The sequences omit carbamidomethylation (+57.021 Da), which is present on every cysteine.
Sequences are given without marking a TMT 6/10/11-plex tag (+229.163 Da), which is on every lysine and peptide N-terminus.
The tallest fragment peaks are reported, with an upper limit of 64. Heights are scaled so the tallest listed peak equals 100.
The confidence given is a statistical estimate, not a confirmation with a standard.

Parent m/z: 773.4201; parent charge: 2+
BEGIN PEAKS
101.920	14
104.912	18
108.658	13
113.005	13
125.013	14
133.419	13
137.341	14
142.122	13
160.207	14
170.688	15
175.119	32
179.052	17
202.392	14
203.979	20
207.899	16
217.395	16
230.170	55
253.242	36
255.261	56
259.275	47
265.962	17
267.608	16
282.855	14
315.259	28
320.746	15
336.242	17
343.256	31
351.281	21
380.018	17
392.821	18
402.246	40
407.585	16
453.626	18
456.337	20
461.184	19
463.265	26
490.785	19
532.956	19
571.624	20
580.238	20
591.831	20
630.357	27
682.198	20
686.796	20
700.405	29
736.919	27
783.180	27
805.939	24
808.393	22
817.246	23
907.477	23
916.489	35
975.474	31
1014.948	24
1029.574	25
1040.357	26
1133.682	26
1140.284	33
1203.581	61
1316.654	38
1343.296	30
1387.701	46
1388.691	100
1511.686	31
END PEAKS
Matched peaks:
  175.119 y1 +R
  402.246 y3 +NL
  630.357 y5 +LD
  975.474 y8 +ESE
  1203.581 y10 +LD
  343.256 b1 +I
  456.337 b2 +L
  700.405 b4 +DE
  916.489 b6 +SE
  1029.574 b7 +L
  315.259 a1
  230.170 cleaved tag
Putative peptide: ILDESELDNLR, 0.99
Modified residues: only the fixed ones
Formula: C63[13C]4H113N16[15N]O24
Error: +0.5 ppm
Intensity explained: 25%
Backbone bonds with an ion: 8 of 10
Protein match: Thioredoxin domain-containing protein (MGAL_10B068796, A0A8B6HM16)
Position in protein: 36-46
Taxon: Mytilus galloprovincialis
Observed mass: 1544.826 Da

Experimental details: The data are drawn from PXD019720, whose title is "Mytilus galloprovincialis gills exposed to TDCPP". This sample is of Mytilus galloprovincialis origin. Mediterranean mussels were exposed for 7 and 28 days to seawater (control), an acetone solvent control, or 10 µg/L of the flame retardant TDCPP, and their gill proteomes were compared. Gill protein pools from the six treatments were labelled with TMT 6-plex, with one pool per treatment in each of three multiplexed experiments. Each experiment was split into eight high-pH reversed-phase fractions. Sample details: run type: fraction series; material: gills; mixed conditions: control, solvent control (acetone) and TDCPP 10 µg/L at 7 and 28 days; extract: high pH reversed-phase peptide fraction; fraction: fraction 2. Protease for the digest: trypsin. Acquired on LTQ Orbitrap Elite.